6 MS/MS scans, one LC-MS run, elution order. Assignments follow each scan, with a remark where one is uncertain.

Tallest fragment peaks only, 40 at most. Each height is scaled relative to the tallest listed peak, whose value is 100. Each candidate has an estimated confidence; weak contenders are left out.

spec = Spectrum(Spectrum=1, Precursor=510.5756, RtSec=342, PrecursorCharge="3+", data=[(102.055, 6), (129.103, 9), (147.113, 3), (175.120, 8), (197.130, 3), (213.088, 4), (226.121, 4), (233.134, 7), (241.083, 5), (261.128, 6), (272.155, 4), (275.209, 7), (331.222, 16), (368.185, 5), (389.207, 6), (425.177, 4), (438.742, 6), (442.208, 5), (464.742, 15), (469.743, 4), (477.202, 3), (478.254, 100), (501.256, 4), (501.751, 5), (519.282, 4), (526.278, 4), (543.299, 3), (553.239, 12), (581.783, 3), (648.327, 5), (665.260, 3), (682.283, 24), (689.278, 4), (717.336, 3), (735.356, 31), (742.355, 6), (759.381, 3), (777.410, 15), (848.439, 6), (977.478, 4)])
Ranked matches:
1) QE[Dehydrated]QGQEISEEDKK (prob. 0.60)
2) QEQGQE[Dehydrated]ISEEDKK (prob. 0.10)
Too few site-determining ions to place the modification firmly.
Assignments (first sequence): 102.055: Imm-E, 129.103: y1-H2O, 147.113: y1, 275.209: y2, 368.185: y6++, 425.177: b4, 519.282: y4, 553.239: b5, 581.783: y10++, 648.327: y5, 665.260: b6-NH3, 682.283: b6, 717.336: y6-H2O, 735.356: y6, 848.439: y7, 977.478: y8

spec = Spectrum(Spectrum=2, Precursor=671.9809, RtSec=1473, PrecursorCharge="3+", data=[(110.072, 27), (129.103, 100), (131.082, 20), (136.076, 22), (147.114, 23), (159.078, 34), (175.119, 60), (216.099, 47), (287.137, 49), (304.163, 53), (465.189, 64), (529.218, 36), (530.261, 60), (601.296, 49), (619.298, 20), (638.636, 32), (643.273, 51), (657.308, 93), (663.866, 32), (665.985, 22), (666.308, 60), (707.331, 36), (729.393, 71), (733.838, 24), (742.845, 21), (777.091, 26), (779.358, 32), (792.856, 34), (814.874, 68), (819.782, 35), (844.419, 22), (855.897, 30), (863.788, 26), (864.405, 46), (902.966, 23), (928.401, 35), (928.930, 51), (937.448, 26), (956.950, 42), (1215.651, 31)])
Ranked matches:
1) TGGAVATAFDQIDKAPEER + a calcium ion in place of two protons (+37.947 Da) (site open) (prob. 0.90)
Assignments: 131.082: a2, 159.078: b2, 175.119: y1, 216.099: b3, 287.137: b4, 304.163: y2, 530.261: y4, 601.296: y5, 665.985: parent-H2O+++, 666.308: parent-NH3+++, 707.331: b14++, 729.393: y6, 733.838: b15-H2O++, 742.845: b15++, 779.358: y13++, 814.874: y14++, 844.419: y7, 855.897: b17++, 864.405: y15++, 956.950: y18++

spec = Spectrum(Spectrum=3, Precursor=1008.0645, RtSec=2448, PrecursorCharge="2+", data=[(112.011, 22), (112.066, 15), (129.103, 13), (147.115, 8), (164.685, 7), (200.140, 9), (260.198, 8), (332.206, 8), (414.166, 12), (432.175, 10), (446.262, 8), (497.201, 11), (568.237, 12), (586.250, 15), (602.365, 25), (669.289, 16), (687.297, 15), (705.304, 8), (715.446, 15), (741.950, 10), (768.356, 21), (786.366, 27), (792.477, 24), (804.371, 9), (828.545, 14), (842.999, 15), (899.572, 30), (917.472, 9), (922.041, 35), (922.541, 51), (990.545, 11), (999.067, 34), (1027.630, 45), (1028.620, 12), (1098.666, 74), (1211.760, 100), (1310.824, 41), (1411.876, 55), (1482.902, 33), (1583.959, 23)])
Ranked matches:
1) GDGTTTATVLAQAIIREGLK (prob. 0.99)
Chemical formula: C86H151N25O30
Bond coverage: 16 of 19
Assignments: 129.103: y1-H2O, 147.115: y1, 260.198: y2, 414.166: b5-H2O, 432.175: b5, 446.262: y4, 586.250: b7-H2O, 602.365: y5, 687.297: b8-H2O, 705.304: b8, 715.446: y6, 741.950: y14++, 786.366: b9-H2O, 792.477: y15++, 804.371: b9, 828.545: y7, 842.999: y16++, 899.572: y8, 917.472: b10, 922.041: y18++, 922.541: y18++ iso1, 999.067: parent-H2O++, 1027.630: y9, 1098.666: y10, 1211.760: y11, 1310.824: y12, 1411.876: y13, 1482.902: y14, 1583.959: y15

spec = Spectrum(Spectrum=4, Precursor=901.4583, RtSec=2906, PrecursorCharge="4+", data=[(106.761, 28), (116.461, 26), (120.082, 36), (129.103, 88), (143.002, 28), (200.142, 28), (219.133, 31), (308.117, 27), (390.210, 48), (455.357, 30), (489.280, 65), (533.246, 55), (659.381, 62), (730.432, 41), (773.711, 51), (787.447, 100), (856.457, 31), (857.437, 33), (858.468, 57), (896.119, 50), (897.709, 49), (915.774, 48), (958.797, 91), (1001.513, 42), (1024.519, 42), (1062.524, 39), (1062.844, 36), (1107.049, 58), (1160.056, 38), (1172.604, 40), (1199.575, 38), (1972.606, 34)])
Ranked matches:
1) SMAKDPIIFAMANPNPEILPELANEAGAAVVGTGR plus a potassium ion in place of a proton (+37.956 Da), site not determined (prob. 0.40)
Assignments: 120.082: Imm-F, 200.142: internal AK, 390.210: y4, 489.280: y5, 533.246: b5, 659.381: y7, 730.432: y8, 787.447: y9, 856.457: b8, 858.468: y10, 1001.513: y20++, 1107.049: y22++, 1172.604: y13, 1199.575: y24++

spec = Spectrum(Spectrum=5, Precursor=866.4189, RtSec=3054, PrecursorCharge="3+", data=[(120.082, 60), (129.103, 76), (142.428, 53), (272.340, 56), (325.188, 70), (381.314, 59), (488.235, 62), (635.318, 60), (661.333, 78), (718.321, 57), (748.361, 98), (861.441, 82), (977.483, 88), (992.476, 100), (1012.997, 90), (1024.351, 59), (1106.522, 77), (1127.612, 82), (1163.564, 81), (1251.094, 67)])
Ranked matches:
1) AEASDVANAILDGADAVMLSGETAAGR plus a sodium ion in place of a proton (+21.982 Da), site not determined (prob. 0.40)
Assignments: 488.235: y10-NH3++, 661.333: y7, 748.361: y8, 861.441: y9, 977.483: y20++, 992.476: y10, 1012.997: y21++, 1163.564: y24++

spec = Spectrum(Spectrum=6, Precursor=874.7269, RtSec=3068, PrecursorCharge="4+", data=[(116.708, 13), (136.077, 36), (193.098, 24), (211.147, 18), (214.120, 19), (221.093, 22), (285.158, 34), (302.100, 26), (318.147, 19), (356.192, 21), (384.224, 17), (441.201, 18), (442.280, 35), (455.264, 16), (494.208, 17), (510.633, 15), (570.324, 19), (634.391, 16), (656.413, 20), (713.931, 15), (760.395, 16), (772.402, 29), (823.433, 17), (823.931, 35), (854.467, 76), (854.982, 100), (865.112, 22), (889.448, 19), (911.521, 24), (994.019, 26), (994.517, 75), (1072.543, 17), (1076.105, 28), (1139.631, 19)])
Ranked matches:
1) VNAVAPGYILTDMTDILPDEVKNGIAQTIPLGR isolated at M+1 (prob. 0.60)
2) VNAVAPGYILTDMTDILPDEVKN[Deamidated]GIAQTIPLGR (prob. 0.25)
A deamidated peptide is hard to tell from a heavier isotope of the unmodified one.
Assignments (first sequence): 136.077: Imm-Y, 214.120: b2, 285.158: b3, 318.147: internal PGY, 356.192: internal NAVA, 384.224: b4, 441.201: internal PDEV, 442.280: y4, 455.264: b5, 570.324: y11++, 656.413: y6, 772.402: b8, 854.467: y16++

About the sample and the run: Sample origin: Acididesulfobacillus acetoxydans. Sample details: strain: DSM 29876; material: cells; medium: anoxic basal medium with glycerol and yeast extract; time: mid-exponential phase; treatment: nitrate as electron acceptor (20 mM nitrate). Enzymatic digestion was performed using trypsin. MS instrument: Orbitrap Exploris 480 | fragmentation: HCD.